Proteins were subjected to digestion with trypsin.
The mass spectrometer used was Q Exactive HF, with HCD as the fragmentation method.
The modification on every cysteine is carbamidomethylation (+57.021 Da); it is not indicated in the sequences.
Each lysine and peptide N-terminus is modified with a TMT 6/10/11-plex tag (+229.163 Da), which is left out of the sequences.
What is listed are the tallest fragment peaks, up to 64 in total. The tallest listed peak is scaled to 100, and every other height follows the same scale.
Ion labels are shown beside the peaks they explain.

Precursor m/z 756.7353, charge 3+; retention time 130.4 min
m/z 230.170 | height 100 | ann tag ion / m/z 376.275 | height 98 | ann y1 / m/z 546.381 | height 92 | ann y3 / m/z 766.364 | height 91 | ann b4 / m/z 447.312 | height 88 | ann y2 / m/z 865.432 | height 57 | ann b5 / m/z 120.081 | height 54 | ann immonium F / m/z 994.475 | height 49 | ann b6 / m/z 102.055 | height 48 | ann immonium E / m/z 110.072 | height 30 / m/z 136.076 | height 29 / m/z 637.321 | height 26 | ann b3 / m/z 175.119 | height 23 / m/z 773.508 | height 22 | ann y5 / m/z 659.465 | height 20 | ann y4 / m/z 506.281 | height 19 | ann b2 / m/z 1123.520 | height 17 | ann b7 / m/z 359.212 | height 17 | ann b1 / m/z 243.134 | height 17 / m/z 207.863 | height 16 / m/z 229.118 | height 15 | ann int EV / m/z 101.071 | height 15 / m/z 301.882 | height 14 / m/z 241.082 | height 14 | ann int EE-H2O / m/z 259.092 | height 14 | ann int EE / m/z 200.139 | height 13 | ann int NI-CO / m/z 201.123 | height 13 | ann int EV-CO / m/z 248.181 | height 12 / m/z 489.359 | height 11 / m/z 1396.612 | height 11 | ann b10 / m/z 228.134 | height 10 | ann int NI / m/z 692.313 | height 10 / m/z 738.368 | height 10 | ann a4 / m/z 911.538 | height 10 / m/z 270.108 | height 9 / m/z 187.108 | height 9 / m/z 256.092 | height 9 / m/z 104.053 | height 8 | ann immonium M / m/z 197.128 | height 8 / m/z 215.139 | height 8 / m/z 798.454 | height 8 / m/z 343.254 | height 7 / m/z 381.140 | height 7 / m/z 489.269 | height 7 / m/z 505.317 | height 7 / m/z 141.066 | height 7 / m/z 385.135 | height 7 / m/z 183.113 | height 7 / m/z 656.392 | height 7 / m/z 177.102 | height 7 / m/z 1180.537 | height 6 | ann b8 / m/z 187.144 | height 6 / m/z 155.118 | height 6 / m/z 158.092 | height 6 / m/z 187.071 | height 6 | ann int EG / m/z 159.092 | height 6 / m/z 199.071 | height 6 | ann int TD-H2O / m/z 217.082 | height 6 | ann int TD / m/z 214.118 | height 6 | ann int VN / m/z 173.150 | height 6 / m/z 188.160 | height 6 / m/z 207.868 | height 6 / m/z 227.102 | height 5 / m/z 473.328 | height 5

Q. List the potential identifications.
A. EFMEVEEGTDVNIVAK
Confidence: confident
Competing matches: none close

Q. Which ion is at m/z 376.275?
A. For m/z 376.275, the assignment is y1: the last residue (K), charge 1+.

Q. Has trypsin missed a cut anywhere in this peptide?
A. Zero.

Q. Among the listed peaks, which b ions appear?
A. b1, b2, b3, b4, b5, b6, b7, b8 and b10.

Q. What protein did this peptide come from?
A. Titin (Ttn, A2ASS6), residues 17913 to 17928.